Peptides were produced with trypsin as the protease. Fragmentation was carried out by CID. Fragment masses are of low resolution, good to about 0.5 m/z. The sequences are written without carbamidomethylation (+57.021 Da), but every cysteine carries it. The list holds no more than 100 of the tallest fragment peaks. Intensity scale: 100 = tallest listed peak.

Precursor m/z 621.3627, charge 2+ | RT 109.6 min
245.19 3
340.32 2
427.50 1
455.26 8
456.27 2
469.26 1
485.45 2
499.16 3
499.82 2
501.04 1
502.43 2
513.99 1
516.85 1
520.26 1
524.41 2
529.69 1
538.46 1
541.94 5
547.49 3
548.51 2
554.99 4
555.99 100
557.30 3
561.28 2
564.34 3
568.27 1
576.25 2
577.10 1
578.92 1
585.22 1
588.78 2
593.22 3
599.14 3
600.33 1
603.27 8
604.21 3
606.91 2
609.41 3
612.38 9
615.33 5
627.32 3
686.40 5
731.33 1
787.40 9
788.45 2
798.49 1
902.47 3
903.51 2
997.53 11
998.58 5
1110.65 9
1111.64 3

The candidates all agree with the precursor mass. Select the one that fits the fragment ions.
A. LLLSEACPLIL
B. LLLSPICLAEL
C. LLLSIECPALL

A
Matched fragment ions of the b and y series: 12 for A, 5 for B and 6 for C.

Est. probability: 99%
Fragment assignments: 245.19 (y2); 455.26 (y4); 456.27 (y4 isotope); 555.99 (y10-H2O++ or b10++); 609.41 (b6-H2O); 612.38 (parent-H2O++); 615.33 (y5); 627.32 (b6); 686.40 (y6); 787.40 (b7); 788.45 (b7 isotope); 902.47 (y8); 903.51 (y8 isotope); 997.53 (b9); 998.58 (b9 isotope); 1110.65 (b10); 1111.64 (b10 isotope)